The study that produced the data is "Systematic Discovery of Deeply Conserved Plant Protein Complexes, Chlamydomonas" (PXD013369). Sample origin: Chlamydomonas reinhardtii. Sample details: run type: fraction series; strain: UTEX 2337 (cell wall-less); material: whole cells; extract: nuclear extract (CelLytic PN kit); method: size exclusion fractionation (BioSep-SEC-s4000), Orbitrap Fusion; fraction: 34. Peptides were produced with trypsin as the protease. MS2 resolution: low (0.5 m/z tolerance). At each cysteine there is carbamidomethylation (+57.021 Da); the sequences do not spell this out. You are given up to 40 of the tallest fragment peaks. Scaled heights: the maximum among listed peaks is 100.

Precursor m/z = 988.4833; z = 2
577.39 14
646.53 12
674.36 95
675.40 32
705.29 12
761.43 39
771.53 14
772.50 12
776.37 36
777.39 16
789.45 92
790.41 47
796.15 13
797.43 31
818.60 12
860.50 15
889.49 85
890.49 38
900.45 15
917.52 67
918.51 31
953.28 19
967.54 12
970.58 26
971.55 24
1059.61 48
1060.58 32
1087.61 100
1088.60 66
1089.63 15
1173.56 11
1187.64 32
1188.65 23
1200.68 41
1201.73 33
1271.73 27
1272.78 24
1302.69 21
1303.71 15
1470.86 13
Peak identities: [(674.36, "y7"), (789.45, "y8"), (917.52, "y9"), (1087.61, "y11"), (1200.68, "y12"), (1271.73, "y13"), (1470.86, "y15"), (953.28, "y19²⁺"), (705.29, "b7"), (776.37, "b8"), (889.49, "b9"), (1059.61, "b11"), (1187.64, "b12"), (1302.69, "b13"), (900.45, "y9-NH3"), (970.58, "b10-H2O"), (577.39, "y6 or b6"), (675.40, "y7 iso1"), (777.39, "b8 iso1"), (790.41, "y8 iso1"), (890.49, "b9 iso1"), (918.51, "y9 iso1"), (1060.58, "b11 iso1"), (1088.60, "y11 iso1"), (1188.65, "b12 iso1"), (1201.73, "y12 iso1"), (1272.78, "y13 iso1"), (1303.71, "b13 iso1")]
Putative peptide: AAEAYAQAIVAQDPNSATGK
Assignment confidence: 0.90
Also possible: nothing close
Modified residues: none
Chemical formula: C84H134N24O31
Theoretical neutral mass: 1974.9647 Da
Explained intensity: 84%
Backbone bonds with an ion: 8 of 19
Measured neutral mass: 1974.952 Da